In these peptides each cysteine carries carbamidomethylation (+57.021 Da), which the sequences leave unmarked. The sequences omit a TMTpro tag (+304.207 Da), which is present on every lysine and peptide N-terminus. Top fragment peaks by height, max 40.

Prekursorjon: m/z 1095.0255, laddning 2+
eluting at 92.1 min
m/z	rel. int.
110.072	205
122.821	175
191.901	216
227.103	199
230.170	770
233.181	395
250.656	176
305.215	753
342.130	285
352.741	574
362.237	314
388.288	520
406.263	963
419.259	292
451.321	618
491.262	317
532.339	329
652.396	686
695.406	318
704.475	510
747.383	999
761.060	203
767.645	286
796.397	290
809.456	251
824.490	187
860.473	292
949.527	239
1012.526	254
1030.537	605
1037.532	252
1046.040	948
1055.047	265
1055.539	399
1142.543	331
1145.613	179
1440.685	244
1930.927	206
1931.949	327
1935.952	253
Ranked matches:
1) GGLYNSMDS[Phospho]LDSNK: 98%
PTMs: phosphorylation on S9
Molecular formula: C77[13C]14H148N19[15N]4O34PS
Mass error: -0.2 ppm
Intensity explained: 33%
Taxon: Mus musculus
Precursor neutral mass: 2188.036 Da
Residues the ladder does not order: S6-D8, S9-D11, S12-N13
Peak assignments:
mz,ion
305.215,intact tag
362.237,b1
419.259,b2
451.321,y1
532.339,b3
652.396,y3
695.406,b4
809.456,b5
949.527,y6-H3PO4
1046.040,precursor-H3PO4^2
1142.543,b8

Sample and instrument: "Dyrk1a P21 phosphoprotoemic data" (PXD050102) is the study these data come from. The sample comes from Mus musculus. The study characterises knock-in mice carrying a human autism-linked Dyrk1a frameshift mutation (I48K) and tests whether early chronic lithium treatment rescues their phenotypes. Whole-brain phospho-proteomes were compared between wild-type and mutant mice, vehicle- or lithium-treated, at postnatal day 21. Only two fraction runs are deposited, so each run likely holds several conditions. Sample conditions: material: whole brain; time: postnatal day 21; extract: phosphopeptide immunoaffinity enrichment. The proteins were cleaved with trypsin. Tandem mass spectra were obtained on Orbitrap Fusion by means of HCD fragmentation.